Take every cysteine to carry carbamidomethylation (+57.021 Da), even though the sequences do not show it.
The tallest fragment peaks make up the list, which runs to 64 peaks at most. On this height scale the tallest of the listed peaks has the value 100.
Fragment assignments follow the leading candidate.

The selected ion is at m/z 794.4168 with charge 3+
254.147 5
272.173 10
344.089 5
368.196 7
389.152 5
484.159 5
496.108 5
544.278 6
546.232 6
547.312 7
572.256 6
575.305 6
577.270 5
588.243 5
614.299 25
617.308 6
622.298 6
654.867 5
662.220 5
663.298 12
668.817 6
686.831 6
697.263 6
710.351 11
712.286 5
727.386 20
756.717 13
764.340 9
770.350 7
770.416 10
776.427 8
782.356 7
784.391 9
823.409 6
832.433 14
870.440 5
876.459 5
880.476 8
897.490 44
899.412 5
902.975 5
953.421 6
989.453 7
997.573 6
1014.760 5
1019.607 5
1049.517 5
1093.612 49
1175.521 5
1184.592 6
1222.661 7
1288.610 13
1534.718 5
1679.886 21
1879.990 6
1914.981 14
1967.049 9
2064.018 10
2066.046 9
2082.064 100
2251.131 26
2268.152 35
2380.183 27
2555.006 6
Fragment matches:
614.299 → y5
727.386 → y6 +L
897.490 → y8 +GI
1093.612 → y10 +PV
547.312 → y10^2
1222.661 → y11 +E
776.427 → y14^2 +SNK
1679.886 → y15 +Q
1879.990 → y17 +SL
1967.049 → y18 +S
710.351 → y6-17
880.476 → y8-17
2064.018 → y19-17
899.412 → b8-17
272.173 → a2
Match: IWNSSLQSNKEPVGILTSNHR isolated at M+1, 55%; IWN(+0.98)SSLQSNKEPVGILTSNHR, 30%
The 1 Da shift has two readings: isotope or deamidation.
Organism: Mus musculus; Precursor neutral mass: 2380.229 Da (M+1 peak)

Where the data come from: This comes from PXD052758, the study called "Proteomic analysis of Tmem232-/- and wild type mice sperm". Biological source: Mus musculus. Sperm lysed in 8 M urea with protease inhibitors, sonicated, BCA-quantified, trypsin-digested, TMT-labelled; UPLC coupled to timsTOF Pro; MaxQuant search against UniProt mouse. Recorded for this sample: material: sperm from caudal epididymis; time: 8 weeks old; multiplexed genotypes: Tmem232 knockout and wild type. Enzymatic digestion was performed using trypsin. Mass spectrometer used: timsTOF Pro. Fragments with a clear isotope pattern were recalculated as singly charged ions.